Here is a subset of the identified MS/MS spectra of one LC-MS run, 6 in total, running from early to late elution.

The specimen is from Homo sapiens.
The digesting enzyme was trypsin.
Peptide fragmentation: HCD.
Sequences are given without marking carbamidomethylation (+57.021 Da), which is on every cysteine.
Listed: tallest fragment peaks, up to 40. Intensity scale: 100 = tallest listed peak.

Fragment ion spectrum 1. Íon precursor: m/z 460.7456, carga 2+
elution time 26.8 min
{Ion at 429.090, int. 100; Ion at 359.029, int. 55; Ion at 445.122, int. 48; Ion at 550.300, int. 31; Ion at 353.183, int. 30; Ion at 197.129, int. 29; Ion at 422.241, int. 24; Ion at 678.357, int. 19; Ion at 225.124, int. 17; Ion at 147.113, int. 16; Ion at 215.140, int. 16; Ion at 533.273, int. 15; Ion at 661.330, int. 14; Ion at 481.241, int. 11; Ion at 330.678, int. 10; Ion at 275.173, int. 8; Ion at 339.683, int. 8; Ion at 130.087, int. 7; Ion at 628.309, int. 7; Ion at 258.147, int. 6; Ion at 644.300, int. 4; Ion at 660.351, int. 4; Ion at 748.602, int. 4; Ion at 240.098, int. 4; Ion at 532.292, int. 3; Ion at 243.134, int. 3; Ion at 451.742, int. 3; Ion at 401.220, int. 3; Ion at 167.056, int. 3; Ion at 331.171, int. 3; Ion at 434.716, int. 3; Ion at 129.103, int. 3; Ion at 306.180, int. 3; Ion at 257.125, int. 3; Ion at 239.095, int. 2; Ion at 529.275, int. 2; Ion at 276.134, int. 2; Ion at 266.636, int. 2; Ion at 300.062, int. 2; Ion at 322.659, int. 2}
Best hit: Q[Deamidated]LQQFQK (99%)
PTMs: deamidation on Q1
Formula: C41H65N11O13
Calculated monoisotopic mass: 919.4763 Da
Precursor mass error: +0.3 ppm
Bond coverage: 5 of 6
Ion assignments: 147.113: y1 +K, 275.173: y2 +Q, 422.241: y3 +F, 550.300: y4 +Q, 678.357: y5 +Q, 339.683: y5^2, 243.134: b2 +Q[Deamidated]L, 129.103: y1-H2O, 130.087: y1-NH3, 258.147: y2-NH3, 532.292: y4-H2O, 533.273: y4-NH3, 661.330: y5-NH3, 331.171: y5-NH3^2, 225.124: b2-H2O, 353.183: b3-H2O, 481.241: b4-H2O, 628.309: b5-H2O, 215.140: a2, 451.742: precursor-H2O^2, 257.125: QQ internal, 276.134: QF internal

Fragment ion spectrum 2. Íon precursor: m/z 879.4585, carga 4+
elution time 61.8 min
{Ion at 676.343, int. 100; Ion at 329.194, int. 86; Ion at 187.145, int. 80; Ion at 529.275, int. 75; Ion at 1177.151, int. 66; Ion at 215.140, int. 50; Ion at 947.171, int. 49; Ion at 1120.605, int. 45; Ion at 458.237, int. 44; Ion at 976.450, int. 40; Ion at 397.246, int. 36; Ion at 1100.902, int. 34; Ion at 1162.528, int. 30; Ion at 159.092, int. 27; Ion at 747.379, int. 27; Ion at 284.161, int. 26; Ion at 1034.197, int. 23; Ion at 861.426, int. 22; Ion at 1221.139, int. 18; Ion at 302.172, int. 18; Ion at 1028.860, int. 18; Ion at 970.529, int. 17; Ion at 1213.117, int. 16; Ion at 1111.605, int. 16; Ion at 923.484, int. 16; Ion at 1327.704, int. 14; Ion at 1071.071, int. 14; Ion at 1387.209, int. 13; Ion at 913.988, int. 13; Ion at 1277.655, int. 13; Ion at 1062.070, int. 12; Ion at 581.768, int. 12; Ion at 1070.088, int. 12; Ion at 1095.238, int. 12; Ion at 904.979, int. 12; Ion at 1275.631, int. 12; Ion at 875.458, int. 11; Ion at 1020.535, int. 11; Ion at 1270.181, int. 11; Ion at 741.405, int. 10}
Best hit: TLSLPVVVIVHGSQDHNATATVLWDNAFAEPGR (90%)
PTMs: none
Formula: C157H244N44O48
Calculated monoisotopic mass: 3513.8005 Da
Precursor mass error: +1.3 ppm
Bond coverage: 14 of 32
Ion assignments: 329.194: y3 +PGR, 458.237: y4 +E, 529.275: y5 +A, 676.343: y6 +F, 747.379: y7 +A, 861.426: y8 +N, 976.450: y9 +D, 1162.528: y10 +W, 581.768: y10^2, 1275.631: y11 +L, 1034.197: y29^3, 1100.902: y31^3 +SL, 215.140: b2 +TL, 302.172: b3 +S, 1071.071: b21^2, 1120.605: b22^2 +V, 1177.151: b23^2 +L, 1270.181: b24^2 +W, 1327.704: b25^2 +D, 923.484: b26^3 +N, 947.171: b27^3 +A, 1095.238: b31^3, 284.161: b3-H2O, 397.246: b4-H2O, 1062.070: b21-H2O^2, 1111.605: b22-H2O^2, 187.145: a2, 159.092: W immonium

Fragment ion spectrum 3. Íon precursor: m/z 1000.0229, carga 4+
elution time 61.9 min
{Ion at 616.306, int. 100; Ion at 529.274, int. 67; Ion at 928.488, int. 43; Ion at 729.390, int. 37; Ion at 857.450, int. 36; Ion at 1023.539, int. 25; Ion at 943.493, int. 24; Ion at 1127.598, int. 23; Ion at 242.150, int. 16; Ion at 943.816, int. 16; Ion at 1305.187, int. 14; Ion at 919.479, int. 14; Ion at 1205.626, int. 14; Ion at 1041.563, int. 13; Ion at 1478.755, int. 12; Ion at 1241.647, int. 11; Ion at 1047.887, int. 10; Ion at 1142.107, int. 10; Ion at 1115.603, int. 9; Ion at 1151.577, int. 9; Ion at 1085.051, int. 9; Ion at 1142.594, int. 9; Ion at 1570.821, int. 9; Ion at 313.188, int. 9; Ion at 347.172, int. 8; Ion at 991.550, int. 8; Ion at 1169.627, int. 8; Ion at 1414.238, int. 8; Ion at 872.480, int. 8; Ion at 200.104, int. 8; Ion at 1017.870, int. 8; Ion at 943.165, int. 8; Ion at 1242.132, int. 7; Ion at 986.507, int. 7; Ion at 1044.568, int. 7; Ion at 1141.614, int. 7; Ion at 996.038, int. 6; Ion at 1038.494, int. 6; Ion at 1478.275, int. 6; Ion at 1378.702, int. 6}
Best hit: LQQTQEYFIIQYQESLRIQAQFAQLAQLSPQER at M+1 (90%)
PTMs: none
Formula: C179H279N49O55
Calculated monoisotopic mass: 3995.0541 Da
Bond coverage: 14 of 32
Ion assignments: 529.274: y4, 616.306: y5 +S, 729.390: y6 +L, 857.450: y7 +Q, 928.488: y8 +A, 1041.563: y9 +L, 1169.627: y10 +Q, 242.150: b2 +LQ, 1038.494: b8, 1151.577: b9 +I, 1085.051: b17^2, 1205.626: b19^2 +IQ, 1305.187: b21^2 +AQ, 1378.702: b22^2 +F, 1414.238: b23^2 +A, 1478.275: b24^2 +Q, 200.104: QA internal, 313.188: IQA internal, 347.172: AQF internal

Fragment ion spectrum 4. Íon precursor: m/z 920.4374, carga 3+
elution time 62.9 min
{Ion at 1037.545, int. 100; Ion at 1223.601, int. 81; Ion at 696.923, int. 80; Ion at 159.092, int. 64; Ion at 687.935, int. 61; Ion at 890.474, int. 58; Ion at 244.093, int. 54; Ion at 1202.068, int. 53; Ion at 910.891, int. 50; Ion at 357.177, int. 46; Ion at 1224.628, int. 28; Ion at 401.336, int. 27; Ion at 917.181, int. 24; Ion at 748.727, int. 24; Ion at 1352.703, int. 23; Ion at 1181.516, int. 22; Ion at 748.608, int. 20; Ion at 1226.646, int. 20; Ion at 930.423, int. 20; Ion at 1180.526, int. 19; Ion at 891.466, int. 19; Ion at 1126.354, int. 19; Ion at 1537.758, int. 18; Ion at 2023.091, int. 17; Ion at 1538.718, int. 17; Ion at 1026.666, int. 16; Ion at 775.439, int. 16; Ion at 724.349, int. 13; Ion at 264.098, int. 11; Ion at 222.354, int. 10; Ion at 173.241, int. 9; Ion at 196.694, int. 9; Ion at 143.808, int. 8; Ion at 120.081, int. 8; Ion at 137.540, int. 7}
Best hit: ENLPGWNYTFWQWFDGVMEVLK (90%)
PTMs: none
Formula: C133H179N29O34S
Calculated monoisotopic mass: 2758.2890 Da
Precursor mass error: +0.5 ppm
Bond coverage: 7 of 21
Ion assignments: 775.439: y7, 890.474: y8 +D, 1037.545: y9 +F, 1223.601: y10 +W, 1537.758: y12 +WQ, 1202.068: y19^2, 244.093: b2 +EN, 357.177: b3 +L, 120.081: F immonium, 159.092: W immonium

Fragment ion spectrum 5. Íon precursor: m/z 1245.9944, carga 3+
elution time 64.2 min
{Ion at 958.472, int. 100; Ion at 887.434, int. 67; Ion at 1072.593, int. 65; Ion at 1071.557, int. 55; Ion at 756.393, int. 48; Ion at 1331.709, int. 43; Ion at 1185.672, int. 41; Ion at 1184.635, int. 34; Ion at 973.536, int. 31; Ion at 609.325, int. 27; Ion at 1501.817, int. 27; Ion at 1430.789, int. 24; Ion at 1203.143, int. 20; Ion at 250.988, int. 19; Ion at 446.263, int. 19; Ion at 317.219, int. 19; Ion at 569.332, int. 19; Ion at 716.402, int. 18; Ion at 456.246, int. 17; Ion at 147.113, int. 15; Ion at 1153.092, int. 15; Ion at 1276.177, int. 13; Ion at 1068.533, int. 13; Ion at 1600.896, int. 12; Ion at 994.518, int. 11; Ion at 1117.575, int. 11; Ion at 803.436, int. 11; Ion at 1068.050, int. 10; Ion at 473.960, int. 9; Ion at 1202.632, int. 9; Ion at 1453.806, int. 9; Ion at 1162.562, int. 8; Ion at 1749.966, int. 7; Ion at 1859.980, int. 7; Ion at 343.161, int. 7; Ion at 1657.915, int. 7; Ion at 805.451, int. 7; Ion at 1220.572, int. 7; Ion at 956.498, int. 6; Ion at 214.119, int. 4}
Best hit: NVELLFSGLVINTAGEMAGAFVAVFLLAMFYEGLK at M+1 (90%)
PTMs: none
Formula: C176H272N38O47S2
Calculated monoisotopic mass: 3733.9504 Da
Bond coverage: 22 of 34
Ion assignments: 147.113: y1 +K, 317.219: y3 +GL, 446.263: y4 +E, 609.325: y5 +Y, 756.393: y6 +F, 887.434: y7 +M, 958.472: y8 +A, 1071.557: y9 +L, 1184.635: y10 +L, 1331.709: y11 +F, 1430.789: y12 +V, 1501.817: y13 +A, 1600.896: y14 +V, 214.119: b2 +NV, 343.161: b3 +E, 456.246: b4 +L, 569.332: b5 +L, 716.402: b6 +F, 803.436: b7 +S, 973.536: b9 +GL, 1072.593: b10 +V, 1859.980: b18, 1453.806: b14-H2O

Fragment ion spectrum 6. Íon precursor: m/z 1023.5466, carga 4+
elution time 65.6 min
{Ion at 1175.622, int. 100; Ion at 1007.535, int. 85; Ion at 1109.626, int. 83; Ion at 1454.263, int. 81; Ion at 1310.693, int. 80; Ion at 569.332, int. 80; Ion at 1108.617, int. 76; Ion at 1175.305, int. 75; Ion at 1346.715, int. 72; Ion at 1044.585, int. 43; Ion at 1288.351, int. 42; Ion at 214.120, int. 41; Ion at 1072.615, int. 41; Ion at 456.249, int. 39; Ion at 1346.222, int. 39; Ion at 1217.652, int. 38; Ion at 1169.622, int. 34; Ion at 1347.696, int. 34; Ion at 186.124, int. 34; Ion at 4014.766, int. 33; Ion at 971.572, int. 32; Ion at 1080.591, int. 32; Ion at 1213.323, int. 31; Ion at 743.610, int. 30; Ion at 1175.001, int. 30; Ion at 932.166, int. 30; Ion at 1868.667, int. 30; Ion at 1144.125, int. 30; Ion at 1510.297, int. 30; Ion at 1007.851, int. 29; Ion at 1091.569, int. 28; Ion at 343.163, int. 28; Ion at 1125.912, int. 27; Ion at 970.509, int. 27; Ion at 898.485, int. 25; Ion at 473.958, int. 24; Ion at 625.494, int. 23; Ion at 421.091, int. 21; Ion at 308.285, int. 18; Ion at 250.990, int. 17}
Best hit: NVELLFSGLVINTAGEM[Oxidation]AGAFVAVFLLAMFYEGLKIAR (90%)
PTMs: oxidation on M17
Formula: C191H300N44O51S2
Calculated monoisotopic mass: 4090.1676 Da
Precursor mass error: -2.5 ppm
Bond coverage: 12 of 37
Ion assignments: 1044.585: y18^2, 1108.617: y20^2 +GA, 1144.125: y21^2 +A, 1217.652: y22^2 +M[Oxidation], 1310.693: y24^2 +GE, 1346.222: y25^2 +A, 1510.297: y28^2 +INT, 1125.912: y32^3, 214.120: b2 +NV, 343.163: b3 +E, 456.249: b4 +L, 569.332: b5 +L, 1072.615: b10, 186.124: a2, 1346.715: y25^2+i